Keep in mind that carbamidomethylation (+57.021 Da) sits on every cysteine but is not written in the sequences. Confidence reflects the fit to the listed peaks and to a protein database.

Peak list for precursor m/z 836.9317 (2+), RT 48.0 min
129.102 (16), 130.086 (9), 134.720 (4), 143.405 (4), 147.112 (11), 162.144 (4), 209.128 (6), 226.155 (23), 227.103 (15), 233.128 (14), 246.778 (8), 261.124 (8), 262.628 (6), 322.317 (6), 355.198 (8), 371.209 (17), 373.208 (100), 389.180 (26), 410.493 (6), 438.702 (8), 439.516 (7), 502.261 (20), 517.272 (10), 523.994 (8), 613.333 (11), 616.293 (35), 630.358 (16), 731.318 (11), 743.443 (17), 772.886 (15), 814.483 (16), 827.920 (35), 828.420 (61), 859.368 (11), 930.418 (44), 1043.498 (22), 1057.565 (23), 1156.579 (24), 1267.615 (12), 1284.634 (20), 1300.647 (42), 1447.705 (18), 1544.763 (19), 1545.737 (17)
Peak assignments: y1 at 147.112, y3 at 373.208, y5 at 616.293, y6 at 731.318, y7 at 859.368, y8 at 930.418, y9 at 1043.498, y10 at 1156.579, y11 at 1284.634, y12 at 1447.705, y13 at 1544.763, y13(2+) at 772.886, b2 at 226.155, b4 at 517.272, b5 at 630.358, b6 at 743.443, b7 at 814.483, b9 at 1057.565, b11 at 1300.647, y1-H2O at 129.102, y1-NH3 at 130.086, y3-H2O at 355.198, y11-NH3 at 1267.615, b2-NH3 at 209.128, b3-H2O at 371.209, b5-NH3 at 613.333, prec-H2O(2+) at 827.920, prec-NH3(2+) at 828.420, internal EP at 227.103, internal PY-CO at 233.128, internal PY at 261.124, internal PYQ at 389.180, internal PYQL at 502.261
Match: KPYQLIAQDNEPEK, 99%
PTMs: none | Formula: C74H117N19O25 | Theoretical neutral mass: 1671.8468 Da | Intensity explained: 90% | Backbone bonds with an ion: 11 of 13 | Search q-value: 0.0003 | Protein: Excitatory amino acid transporter 1 (Slc1a3, P56564) | Residues: 521-534 | Species: Mus musculus | Precursor neutral mass: 1671.849 Da

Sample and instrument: Origin (species): Mus musculus. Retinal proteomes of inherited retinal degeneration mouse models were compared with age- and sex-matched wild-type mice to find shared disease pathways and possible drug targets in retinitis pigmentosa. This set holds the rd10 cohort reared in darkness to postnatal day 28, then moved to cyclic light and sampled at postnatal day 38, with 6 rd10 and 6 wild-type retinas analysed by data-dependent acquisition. Sample conditions: material: retina; genotype: Pde6b rd10 homozygous; health: retinitis pigmentosa model; time: postnatal day 38; setting: dark rearing to postnatal day 28, then cyclic light rearing for 9 days; sex: male. The protease used was trypsin. Instrument: Q Exactive; fragmentation: HCD.